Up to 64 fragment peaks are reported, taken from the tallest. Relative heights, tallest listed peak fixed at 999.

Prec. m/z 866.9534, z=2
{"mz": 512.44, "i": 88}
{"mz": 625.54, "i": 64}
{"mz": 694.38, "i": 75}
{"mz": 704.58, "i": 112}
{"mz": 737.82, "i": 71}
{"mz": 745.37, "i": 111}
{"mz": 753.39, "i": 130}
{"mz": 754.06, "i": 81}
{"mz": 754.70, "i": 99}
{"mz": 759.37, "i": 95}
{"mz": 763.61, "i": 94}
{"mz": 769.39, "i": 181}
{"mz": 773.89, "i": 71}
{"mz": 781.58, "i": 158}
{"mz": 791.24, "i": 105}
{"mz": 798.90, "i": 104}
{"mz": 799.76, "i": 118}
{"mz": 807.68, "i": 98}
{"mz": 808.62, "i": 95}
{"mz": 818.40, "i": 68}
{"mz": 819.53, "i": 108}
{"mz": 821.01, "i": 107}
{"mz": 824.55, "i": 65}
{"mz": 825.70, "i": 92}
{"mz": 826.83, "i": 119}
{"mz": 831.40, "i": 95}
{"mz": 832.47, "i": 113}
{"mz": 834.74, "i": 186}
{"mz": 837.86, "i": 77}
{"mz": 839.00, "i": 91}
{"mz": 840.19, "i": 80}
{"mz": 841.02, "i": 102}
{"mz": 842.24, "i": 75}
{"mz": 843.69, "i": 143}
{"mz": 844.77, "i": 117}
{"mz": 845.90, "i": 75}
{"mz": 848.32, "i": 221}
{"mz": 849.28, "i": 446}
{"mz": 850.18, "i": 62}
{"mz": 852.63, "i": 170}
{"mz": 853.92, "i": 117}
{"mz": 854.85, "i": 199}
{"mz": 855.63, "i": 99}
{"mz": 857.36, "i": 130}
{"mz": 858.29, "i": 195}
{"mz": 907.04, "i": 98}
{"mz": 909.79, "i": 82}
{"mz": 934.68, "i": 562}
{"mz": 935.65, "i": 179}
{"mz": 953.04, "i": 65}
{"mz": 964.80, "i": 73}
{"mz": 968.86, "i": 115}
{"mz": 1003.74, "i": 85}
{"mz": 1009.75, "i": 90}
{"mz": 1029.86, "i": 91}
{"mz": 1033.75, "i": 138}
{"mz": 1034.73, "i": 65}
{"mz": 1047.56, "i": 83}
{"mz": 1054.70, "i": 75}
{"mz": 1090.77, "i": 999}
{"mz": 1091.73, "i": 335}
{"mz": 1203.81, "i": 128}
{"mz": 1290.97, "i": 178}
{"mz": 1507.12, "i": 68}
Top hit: ILSESIGVDDTSLEVR
Est. probability: 0.99
Chemical formula: C73H125N19O29 | Mass error: +1.8 ppm | Explained intensity: 42% | Backbone bonds with an ion: 8 of 15
Annotation: 1090.77 is y10+; 934.68 is y8+; 1091.73 is y10+ iso1; 858.29 is parent-H2O++; 935.65 is y8+ iso1; 1290.97 is y12+; 781.58 is b8-H2O+; 1033.75 is y9+; 1203.81 is y11+; 799.76 is b8+; 704.58 is y6+; 819.53 is y7+; 1029.86 is b10+; 512.44 is b5-H2O+; 754.06 is y14++; 1507.12 is y14+; 1034.73 is y9+ iso1; 625.54 is b6-H2O+

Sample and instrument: The origin of the sample is Selaginella moellendorffii. For digestion, trypsin was used. MS/MS acquired on Orbitrap Fusion Lumos. Fragment m/z values are accurate only to about 0.5.